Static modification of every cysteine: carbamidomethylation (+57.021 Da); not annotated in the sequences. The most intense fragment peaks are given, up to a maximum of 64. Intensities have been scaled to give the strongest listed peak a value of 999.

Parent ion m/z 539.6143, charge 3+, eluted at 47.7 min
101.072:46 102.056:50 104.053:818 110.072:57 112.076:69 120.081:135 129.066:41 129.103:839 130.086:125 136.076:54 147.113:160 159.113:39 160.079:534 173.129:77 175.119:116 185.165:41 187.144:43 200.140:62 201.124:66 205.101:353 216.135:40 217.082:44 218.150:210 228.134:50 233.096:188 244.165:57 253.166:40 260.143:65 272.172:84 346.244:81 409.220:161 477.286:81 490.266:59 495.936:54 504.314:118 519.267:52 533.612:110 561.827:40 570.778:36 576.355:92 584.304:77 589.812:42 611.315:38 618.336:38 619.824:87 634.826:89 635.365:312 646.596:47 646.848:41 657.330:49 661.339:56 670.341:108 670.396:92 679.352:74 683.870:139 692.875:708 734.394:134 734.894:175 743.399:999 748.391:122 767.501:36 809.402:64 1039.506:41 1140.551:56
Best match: MTDFDRFKVMKAK, near certain, 99%
Matched intensity: 69%
Backbone bonds with an ion: 10 of 12
Source protein: Large ribosomal subunit protein eL14 (RPL14, P50914)
Location: 104-116
Protein's organism: Homo sapiens
Precursor neutral mass: 1615.821 Da
Peak annotations: M immonium = 104.053; F immonium = 120.081; y1-H2O = 129.103; y1-NH3 = 130.086; y1 = 147.113; y2-H2O = 200.140; y2-NH3 = 201.124; a2 = 205.101; internal-TD = 217.082; y2 = 218.150; b2 = 233.096; internal-MK = 260.143; y3 = 346.244; y4 = 477.286; y12(3+) = 495.936; y8(2+) = 504.314; p-H2O(3+) = 533.612; y9(2+) = 561.827; b9(2+) = 570.778; y5 = 576.355; y10(2+) = 635.365; y11-H2O(2+) = 683.870; y11(2+) = 692.875; y12-H2O(2+) = 734.394; y12-H2O(2+) M+1 = 734.894; y12(2+) = 743.399; b9 = 1140.551

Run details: Species sampled: Homo sapiens. Sample conditions: strain: K562; material: cytoplasmic fraction; extract: total protein; method: nanoLC-MS/MS Q Exactive Plus, data-dependent; fraction: unfractionated. Enzyme used for proteolysis: trypsin. Peptides were fragmented with HCD.